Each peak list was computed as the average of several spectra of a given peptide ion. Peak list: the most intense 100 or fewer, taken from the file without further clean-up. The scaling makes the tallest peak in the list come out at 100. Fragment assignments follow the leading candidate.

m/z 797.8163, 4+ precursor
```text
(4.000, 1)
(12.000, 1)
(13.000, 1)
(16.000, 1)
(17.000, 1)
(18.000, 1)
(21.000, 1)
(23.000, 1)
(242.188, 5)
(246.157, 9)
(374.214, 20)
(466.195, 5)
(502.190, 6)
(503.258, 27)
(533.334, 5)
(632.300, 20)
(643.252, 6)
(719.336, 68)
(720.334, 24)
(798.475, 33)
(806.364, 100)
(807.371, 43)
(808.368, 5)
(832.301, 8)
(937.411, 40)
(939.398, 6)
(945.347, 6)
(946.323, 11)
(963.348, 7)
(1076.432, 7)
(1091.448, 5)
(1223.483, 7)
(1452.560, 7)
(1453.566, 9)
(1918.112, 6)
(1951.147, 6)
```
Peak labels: 806.36: y7, 719.34: y6, 807.37: y7 isotope, 937.41: y8, 503.26: y4, 720.33: y6 isotope, 632.30: y5, 374.21: y3, 946.32: b10-NH3, 246.16: y2, 1453.57: y14 isotope, 832.30: b9, 963.35: b10, 1452.56: y14, 1076.43: b11, 502.19: b5, 808.37: y7 2nd isotope, 1091.45: y10-NH3
Putative peptide: NASNDGSEGMLGAGTGMDAN(deam)GGN(deam)GNMSSEEQAR
Confidence in the match: 70%
Runners-up: NASNDGSEGMLGAGTGMDAN(deam)GGNGN(deam)MSSEEQAR (confidence 15%)
Protein: Peptidoglycan-associated lipoprotein (pal, P0A912)

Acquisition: Species: Escherichia coli. Fragmentation: HCD.